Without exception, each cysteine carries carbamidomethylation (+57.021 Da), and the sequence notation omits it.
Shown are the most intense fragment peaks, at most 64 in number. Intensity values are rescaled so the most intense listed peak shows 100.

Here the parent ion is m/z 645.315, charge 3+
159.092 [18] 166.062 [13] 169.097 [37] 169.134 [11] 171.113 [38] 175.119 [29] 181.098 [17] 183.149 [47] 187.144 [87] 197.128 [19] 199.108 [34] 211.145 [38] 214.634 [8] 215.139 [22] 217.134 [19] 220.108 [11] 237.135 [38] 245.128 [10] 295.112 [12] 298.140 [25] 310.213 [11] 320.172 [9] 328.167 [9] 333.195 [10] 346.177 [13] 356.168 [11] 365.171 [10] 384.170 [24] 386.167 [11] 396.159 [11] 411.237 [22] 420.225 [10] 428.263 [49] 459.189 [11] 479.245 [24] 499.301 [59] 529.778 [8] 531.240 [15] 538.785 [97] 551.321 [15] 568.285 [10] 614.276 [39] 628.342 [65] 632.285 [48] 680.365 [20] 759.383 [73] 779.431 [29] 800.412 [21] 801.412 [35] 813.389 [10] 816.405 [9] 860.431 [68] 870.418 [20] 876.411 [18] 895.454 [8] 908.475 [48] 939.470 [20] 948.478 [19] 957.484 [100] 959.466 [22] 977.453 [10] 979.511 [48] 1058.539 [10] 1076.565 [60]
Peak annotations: int AP = 169.10, int TP-CO = 171.11, y1 = 175.12, int TP-H2O = 181.10, int TP = 199.11, y4²⁺ = 214.63, int PF-CO = 217.13, b2 = 237.14, int PF = 245.13, int M[+15.9949]F = 295.11, int EAP = 298.14, b3-CH4SO = 320.17, int FTP-H2O = 328.17, int FTP = 346.18, b6-H2O²⁺ = 356.17, b6²⁺ = 365.17, b3 = 384.17, int M[+15.9949]FT = 396.16, y4-NH3 = 411.24, y4 = 428.26, int PTME = 459.19, y9²⁺ = 479.25, y5 = 499.30, b4 = 531.24, b5-CH4SO = 568.29, b5-H2O = 614.28, y6 = 628.34, b5 = 632.29, y7 = 759.38, y8 = 860.43, b7 = 876.41, y9-H2O = 939.47, y9 = 957.48, b8 = 977.45, y10 = 1058.54
Peptide matches: {"VHM[+15.9949]FTPFTPTMEAPGVR": "99%"}
Formula: C87H132N22O24S2 | Calculated monoisotopic mass: 1932.9226 Da | Cleavages seen: 13 of 16 | Protein: Carboxylic ester hydrolase (Bmcce-7, E1CGA6) | Protein positions: 287-303 | Precursor neutral mass: 1932.923 Da

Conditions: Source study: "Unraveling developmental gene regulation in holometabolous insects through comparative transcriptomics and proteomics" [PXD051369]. The biological material was derived from Bombyx mori. Recorded for this sample: material: whole animal; time: egg, freshly laid (white); stage: egg. The digestion used trypsin. The instrument in this experiment was Orbitrap Exploris 480; ions were fragmented by HCD.